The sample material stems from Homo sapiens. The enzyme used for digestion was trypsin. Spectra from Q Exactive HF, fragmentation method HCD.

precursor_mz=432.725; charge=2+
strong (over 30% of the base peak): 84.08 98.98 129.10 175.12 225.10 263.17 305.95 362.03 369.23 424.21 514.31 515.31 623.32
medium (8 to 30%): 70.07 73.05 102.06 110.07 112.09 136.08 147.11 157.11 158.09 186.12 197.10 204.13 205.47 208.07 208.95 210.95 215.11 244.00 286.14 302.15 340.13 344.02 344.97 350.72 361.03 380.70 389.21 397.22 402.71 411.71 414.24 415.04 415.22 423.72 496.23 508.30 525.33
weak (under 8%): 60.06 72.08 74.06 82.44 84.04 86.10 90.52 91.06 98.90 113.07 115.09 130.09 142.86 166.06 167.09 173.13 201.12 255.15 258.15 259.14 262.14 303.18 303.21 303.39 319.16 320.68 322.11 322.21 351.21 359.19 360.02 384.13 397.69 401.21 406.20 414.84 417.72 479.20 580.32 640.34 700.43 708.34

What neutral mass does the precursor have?
That works out to 863.435 Da: (m/z − 1.00728) × 2.

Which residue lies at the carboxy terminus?
That is arginine (R).

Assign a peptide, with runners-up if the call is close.
SHDRPPR (good)

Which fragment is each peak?
263.17 [y4++] | 175.12 [y1+] | 424.21 [prec-NH3++] | 225.10 [b2+] | 369.23 [y3+] | 623.32 [y5-NH3+] | 496.23 [b4+] | 340.13 [b3+] | 380.70 [y6-NH3++] | 110.07 [H immonium] | 423.72 [prec-H2O++] | 525.33 [y4+] | 70.07 [P immonium] | 112.09 [R-NH3 immonium] | 158.09 [y1-NH3+] | 508.30 [y4-NH3+] | 197.10 [a2+] | 389.21 [y6++] | 157.11 [y1-H2O+] | 479.20 [b4-NH3+] | 320.68 [y5++] | 351.21 [y3-H2O+] | 255.15 [y2-NH3+] | 322.11 [b3-H2O+]

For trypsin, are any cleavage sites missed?
Zero.

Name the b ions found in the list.
b2, b3 and b4.

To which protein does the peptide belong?
Tight junction protein 1 (TJP1, Q07157), residues 303 to 309.

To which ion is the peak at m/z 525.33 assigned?
m/z 525.33 is y4+: the last 4 residues (RPPR), charge 1+.